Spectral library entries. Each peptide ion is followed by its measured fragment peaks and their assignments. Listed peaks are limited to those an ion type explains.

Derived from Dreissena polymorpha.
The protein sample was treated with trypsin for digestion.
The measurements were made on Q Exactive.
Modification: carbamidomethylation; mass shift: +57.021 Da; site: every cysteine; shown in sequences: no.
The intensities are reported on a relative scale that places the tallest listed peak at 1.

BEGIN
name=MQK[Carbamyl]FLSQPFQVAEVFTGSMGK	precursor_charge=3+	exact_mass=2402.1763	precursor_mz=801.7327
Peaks
171.113 <0.07> (internal-VA) | 183.113 <0.08> (internal-LS-H2O) | 200.139 <0.09> (internal-QV-CO) | 201.087 <0.09> (internal-AE) | 201.123 <0.15> (internal-LS) | 204.135 <0.21> (y2) | 216.099 <0.07> (internal-SQ) | 217.133 <0.65> (internal-PF-CO) |
228.134 <0.08> (internal-QV) | 229.119 <0.09> (internal-EV) | 245.129 <0.37> (internal-PF) | 260.107 <0.19> (b2) | 276.136 <0.10> (internal-FQ) | 300.157 <0.10> (internal-VAE) | 335.177 <0.20> (y3) | 373.188 <1.00> (internal-QPF) |
414.180 <0.10> (b3-NH3) | 422.206 <0.17> (y4) | 431.207 <0.37> (b3) | 472.254 <0.19> (internal-PFQV) | 479.226 <0.33> (y5) | 578.276 <0.26> (b4) | 580.274 <0.54> (y6) | 672.340 <0.08> (internal-PFQVAE) |
674.333 <0.07> (b5-NH3) | 691.360 <0.28> (b5) | 727.341 <0.59> (y7) | 826.416 <0.37> (y8) | 888.441 <0.08> (b7-H2O) | 889.428 <0.20> (b7-NH3) | 906.449 <0.28> (b7) | 955.457 <0.37> (y9) |
1026.495 <0.84> (y10) | 1125.564 <0.46> (y11) | 1253.621 <0.20> (y12)
END
ID confidence: very likely